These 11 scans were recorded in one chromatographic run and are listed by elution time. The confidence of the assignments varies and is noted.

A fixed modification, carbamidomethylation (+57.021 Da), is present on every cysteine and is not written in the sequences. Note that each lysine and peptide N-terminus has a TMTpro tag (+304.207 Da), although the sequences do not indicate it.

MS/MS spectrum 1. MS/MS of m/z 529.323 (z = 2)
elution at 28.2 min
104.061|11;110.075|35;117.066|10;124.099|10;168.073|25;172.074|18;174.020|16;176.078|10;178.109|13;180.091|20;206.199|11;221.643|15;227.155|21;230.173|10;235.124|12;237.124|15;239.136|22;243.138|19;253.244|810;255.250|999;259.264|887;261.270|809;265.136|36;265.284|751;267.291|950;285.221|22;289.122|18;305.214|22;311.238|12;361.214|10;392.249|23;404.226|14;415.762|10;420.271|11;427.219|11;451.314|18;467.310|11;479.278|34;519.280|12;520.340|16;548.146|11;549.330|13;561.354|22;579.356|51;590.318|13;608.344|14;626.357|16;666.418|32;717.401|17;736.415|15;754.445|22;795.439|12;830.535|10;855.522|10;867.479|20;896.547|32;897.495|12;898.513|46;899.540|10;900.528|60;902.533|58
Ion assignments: none made
Match: unidentified

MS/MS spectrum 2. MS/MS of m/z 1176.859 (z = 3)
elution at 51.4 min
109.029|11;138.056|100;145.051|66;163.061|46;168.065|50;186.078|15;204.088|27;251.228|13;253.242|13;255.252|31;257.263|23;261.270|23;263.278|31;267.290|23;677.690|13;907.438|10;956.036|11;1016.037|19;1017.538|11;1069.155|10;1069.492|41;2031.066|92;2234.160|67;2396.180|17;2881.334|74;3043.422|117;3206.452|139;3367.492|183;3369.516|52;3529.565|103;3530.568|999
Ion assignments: none made
Match: not identified

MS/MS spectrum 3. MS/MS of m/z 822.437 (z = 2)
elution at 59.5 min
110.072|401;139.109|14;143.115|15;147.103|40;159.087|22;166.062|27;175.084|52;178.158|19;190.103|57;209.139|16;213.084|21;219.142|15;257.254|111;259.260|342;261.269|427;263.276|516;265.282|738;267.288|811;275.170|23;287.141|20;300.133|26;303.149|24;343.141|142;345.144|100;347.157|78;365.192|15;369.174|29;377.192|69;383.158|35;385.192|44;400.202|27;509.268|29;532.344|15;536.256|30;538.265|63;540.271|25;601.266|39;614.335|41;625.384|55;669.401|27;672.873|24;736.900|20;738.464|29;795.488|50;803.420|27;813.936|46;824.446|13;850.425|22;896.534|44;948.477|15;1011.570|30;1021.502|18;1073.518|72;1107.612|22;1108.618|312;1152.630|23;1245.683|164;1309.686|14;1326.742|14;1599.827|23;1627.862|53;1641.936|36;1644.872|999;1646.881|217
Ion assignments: none made
Match: no reliable match

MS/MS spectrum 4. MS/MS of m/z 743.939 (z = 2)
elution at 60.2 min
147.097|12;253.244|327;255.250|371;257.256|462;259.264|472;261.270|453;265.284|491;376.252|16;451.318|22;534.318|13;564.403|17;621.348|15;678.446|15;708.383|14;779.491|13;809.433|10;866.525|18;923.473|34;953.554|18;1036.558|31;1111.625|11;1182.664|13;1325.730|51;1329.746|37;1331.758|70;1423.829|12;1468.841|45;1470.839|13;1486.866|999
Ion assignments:
451.318,y1
564.403,y2
621.348,b2
678.446,y3
809.433,b4
866.525,y5
923.473,b5
1036.558,b6
1486.866,p
Match: CRTSNIK [70%]

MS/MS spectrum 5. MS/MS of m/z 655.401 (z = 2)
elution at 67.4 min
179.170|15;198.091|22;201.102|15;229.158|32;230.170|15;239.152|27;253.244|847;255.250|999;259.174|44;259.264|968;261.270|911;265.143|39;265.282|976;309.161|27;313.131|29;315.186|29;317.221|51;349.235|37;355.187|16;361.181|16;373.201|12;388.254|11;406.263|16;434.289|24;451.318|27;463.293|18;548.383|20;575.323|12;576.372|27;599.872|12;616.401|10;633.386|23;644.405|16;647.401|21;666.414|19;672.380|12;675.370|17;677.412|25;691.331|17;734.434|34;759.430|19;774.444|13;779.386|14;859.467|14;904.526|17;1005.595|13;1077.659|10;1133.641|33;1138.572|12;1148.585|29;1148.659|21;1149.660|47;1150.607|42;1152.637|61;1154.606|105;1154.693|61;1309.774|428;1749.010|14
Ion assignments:
406.263,b1
434.289,y1-NH3
451.318,y1
633.386,b4
677.412,y3
734.434,y4
Match: TGLGPEK [50%]

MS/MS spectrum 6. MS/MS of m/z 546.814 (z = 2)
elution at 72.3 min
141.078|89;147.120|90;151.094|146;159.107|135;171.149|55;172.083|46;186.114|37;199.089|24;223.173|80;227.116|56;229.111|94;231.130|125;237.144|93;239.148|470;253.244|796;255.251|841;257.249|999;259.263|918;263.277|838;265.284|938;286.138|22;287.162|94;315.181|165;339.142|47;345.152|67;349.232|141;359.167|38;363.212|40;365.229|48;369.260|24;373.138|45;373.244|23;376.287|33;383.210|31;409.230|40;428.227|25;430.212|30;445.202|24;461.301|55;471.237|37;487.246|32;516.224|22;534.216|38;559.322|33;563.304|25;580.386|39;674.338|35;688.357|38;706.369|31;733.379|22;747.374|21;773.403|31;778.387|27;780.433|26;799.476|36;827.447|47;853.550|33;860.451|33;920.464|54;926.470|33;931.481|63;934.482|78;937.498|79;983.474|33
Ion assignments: none made
Match: no confident match

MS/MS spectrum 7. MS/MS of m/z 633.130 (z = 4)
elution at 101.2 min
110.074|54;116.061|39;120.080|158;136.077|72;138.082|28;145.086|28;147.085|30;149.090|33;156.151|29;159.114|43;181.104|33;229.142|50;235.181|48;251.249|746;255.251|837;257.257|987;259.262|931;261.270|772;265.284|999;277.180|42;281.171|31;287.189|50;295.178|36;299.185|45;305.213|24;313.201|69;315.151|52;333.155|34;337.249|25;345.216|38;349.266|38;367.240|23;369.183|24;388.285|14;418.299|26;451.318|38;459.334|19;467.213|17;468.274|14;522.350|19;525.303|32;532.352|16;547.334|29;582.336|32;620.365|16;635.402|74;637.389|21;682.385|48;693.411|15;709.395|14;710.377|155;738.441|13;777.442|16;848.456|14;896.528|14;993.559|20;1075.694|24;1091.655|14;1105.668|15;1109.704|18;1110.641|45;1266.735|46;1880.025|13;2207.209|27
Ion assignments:
120.080,F immonium
305.213,cleaved tag
418.299,b1
451.318,y1
522.350,y2
620.365,y3-NH3
637.389,y3
693.411,b7-NH3(2+)
738.441,y4
896.528,b10(2+)
Match: IPKPSRDELFTDAK [50%]

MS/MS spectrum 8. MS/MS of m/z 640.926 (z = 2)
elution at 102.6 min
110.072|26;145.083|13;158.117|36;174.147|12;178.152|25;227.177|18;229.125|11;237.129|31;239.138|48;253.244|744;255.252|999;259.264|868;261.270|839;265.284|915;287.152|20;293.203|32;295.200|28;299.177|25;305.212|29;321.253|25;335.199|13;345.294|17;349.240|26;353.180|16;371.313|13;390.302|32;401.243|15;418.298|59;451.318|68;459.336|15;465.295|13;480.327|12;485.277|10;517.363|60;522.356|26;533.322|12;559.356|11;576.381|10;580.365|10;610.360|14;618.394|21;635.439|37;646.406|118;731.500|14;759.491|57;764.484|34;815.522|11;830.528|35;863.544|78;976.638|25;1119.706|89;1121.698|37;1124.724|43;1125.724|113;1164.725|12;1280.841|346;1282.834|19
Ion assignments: none made
Match: unidentified

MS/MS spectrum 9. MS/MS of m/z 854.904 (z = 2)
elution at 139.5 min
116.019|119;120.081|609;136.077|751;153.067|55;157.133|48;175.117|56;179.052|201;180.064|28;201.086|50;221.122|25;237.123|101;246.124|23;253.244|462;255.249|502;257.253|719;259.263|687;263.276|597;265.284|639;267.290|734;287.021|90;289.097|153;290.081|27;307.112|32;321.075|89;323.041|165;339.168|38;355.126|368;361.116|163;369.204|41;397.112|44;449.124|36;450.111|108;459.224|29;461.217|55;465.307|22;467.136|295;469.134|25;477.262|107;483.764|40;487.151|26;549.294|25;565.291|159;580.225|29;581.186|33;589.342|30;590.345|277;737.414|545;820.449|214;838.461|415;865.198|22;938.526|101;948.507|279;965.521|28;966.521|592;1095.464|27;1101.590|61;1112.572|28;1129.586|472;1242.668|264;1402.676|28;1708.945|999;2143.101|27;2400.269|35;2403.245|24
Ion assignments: none made
Match: unknown

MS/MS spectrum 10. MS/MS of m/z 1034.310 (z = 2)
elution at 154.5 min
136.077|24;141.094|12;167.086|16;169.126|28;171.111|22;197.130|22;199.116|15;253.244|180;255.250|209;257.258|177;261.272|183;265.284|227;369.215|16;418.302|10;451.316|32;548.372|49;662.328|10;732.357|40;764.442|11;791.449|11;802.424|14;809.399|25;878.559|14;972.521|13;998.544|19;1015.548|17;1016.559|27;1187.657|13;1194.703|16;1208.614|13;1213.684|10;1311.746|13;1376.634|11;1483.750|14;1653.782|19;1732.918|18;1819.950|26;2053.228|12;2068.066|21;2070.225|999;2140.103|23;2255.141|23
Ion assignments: none made
Match: no reliable match

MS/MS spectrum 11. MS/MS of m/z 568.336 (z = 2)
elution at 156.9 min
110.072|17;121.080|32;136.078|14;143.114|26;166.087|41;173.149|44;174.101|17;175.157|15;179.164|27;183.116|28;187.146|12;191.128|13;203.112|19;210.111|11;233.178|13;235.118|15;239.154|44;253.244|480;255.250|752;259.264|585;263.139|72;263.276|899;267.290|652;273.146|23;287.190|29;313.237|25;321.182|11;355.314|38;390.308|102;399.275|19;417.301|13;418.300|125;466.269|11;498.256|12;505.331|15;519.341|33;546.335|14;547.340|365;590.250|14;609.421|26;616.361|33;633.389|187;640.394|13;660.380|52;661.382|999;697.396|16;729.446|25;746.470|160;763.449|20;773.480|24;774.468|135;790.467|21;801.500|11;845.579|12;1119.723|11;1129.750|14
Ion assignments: none made
Match: no confident match

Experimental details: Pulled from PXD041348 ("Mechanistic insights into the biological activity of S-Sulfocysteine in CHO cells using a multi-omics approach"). Organism: Cricetulus griseus. Sample conditions: run type: fraction series; strain: CHO-K1 GS; material: cells; extract: tryptic peptides, high pH reversed-phase fraction; fraction: fraction 3. Proteins were cut into peptides with trypsin. The experiment used timsTOF Pro as its mass spectrometer.